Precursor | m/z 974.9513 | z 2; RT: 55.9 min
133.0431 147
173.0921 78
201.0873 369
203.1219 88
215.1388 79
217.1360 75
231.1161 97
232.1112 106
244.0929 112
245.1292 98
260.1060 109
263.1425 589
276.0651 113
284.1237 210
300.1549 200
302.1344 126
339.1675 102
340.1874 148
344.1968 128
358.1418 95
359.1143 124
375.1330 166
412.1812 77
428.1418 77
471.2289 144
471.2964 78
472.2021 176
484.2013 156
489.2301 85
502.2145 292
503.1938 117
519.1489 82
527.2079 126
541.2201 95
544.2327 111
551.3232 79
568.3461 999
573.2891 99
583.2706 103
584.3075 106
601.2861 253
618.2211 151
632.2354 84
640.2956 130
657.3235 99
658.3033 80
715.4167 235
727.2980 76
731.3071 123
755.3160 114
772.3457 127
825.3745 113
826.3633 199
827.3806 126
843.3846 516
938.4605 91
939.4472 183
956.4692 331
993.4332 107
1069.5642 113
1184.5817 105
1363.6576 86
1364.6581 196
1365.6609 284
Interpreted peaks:
263.1425,y2 +ML
993.4332,y9
201.0873,b2 +AE
300.1549,b3 +V
502.2145,b5 +SD
601.2861,b6 +V
658.3033,b7 +G
772.3457,b8 +N
843.3846,b9 +A
956.4692,b10 +I
1069.5642,b11 +L
1184.5817,b12 +D
484.2013,b5-H2O
583.2706,b6-H2O
640.2956,b7-H2O
755.3160,b8-NH3
825.3745,b9-H2O
826.3633,b9-NH3
938.4605,b10-H2O
939.4472,b10-NH3
173.0921,a2
573.2891,a6
203.1219,int VM-CO
231.1161,int VM
232.1112,int C[Carbamidomethyl]V-CO
244.0929,int DGA
260.1060,int C[Carbamidomethyl]V
276.0651,int DC[Carbamidomethyl]
284.1237,int VSD-H2O
302.1344,int VSD
375.1330,int DC[Carbamidomethyl]V
133.0431,imm(C(cam))
Rank 1: AEVSDVGNAILDGADC[Carbamidomethyl]VML
Chance of being right: 0.99
Runners-up: none
Modified residues: carbamidomethylation on C16 | Elemental formula: C80H133N21O31S2 | Error: -1.9 ppm | Bond coverage: 11 of 18 | Protein match: Pyruvate kinase 1 (CDC19, P00549) | Protein's organism: Saccharomyces cerevisiae | Neutral mass: 1947.888 Da | Termini: one end was not made by the enzyme

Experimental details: Sample from Saccharomyces cerevisiae. Experimental condition: material: affinity-purified protein complexes from cell lysate; medium: YPD rich medium; time: grown to OD600 1.0; extract: anti-FLAG or IgG bead affinity purification, on-bead trypsin digest. Digestion enzyme: trypsin. Instrument used: Q Exactive HF. Fragmentation used: HCD.